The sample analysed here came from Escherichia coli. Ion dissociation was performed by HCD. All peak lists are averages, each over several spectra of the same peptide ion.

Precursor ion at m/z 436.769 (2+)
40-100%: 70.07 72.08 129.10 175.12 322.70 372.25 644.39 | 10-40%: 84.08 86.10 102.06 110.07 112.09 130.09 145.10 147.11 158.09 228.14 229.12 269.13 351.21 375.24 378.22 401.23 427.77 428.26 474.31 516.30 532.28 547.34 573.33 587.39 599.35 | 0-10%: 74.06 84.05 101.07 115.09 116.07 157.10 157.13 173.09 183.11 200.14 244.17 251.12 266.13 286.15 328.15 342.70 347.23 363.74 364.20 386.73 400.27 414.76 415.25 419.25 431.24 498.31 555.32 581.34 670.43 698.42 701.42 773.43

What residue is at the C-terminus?
Arginine [R].

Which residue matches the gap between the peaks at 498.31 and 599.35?
The separation is 101.04, consistent with threonine (T) at residue mass 101.05.

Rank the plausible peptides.
1) ERLVTVR 0.99

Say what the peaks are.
[(72.08, "imm. V"), (74.06, "imm. T"), (84.05, "imm. E-H2O"), (86.10, "imm. L/I"), (102.06, "a_1"), (112.09, "imm. R-NH3"), (158.09, "y_1-NH3"), (175.12, "y_1"), (269.13, "b_2-NH3"), (286.15, "b_2"), (363.74, "y_6-NH3 2+"), (372.25, "y_6 2+"), (375.24, "y_3"), (427.77, "p-H2O 2+"), (428.26, "p-NH3 2+"), (474.31, "y_4"), (498.31, "b_4"), (581.34, "b_5-H2O"), (587.39, "y_5"), (599.35, "b_5"), (670.43, "a_6"), (698.42, "b_6")]

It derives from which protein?
Inosine-5'-monophosphate dehydrogenase (guaB, P0ADG7), residues 157 to 163.